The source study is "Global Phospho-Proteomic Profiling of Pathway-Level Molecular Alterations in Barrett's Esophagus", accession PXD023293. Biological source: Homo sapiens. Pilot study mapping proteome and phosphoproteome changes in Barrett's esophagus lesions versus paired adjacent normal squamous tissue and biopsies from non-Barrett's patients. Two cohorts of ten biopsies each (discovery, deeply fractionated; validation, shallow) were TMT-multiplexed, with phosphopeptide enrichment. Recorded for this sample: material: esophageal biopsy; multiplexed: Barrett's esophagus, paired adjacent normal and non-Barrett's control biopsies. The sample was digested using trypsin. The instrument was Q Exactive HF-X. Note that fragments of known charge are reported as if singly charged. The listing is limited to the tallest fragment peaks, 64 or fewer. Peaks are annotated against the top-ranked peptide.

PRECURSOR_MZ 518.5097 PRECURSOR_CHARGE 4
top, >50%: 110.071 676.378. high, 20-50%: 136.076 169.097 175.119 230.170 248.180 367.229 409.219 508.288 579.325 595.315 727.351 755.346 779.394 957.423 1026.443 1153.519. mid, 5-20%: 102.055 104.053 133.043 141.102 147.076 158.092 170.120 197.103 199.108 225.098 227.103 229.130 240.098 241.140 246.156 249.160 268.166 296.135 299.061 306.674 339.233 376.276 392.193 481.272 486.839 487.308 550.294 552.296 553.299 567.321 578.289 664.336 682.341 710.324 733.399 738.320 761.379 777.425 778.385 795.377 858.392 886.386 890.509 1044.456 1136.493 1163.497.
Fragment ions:
175.119	y1 +R
246.156	y2 +A
409.219	y3 +Y
508.288	y4 +V
579.325	y5 +A
676.378	y6 +P
777.425	y7 +T
890.509	y8 +L
367.229	b1 +[TMT6plex]-H
481.272	b2 +N
241.140	b2^2
595.315	b3 +N
755.346	b4 +C[Carbamidomethyl]
886.386	b5 +M
957.423	b6 +A
1044.456	b7 +S
158.092	y1-NH3
229.130	y2-NH3
392.193	y3-NH3
578.289	b3-NH3
738.320	b4-NH3
1026.443	b7-H2O
1163.497	b8-H2O
339.233	a1
567.321	a3
727.351	a4
858.392	a5
141.102	PA-CO internal
169.097	PA internal
197.103	SH-CO internal
199.108	TP internal
225.098	SH internal
268.166	PAV internal
296.135	ASH internal
104.053	imm(M)
110.071	imm(H)
133.043	imm(C(cam))
136.076	imm(Y)
230.170	intact tag
Matches:
- [TMT6plex]-HNNC[Carbamidomethyl]MASHLTPAVYAR (99%)
Chemical formula: C85[13C]4H140N27[15N]O25S2; Theoretical neutral mass: 2070.0090 Da; Precursor error: +0.3 ppm; Bonds covered: 15 of 15; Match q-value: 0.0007; Precursor neutral mass: 2070.010 Da; Stretches of unproven order: none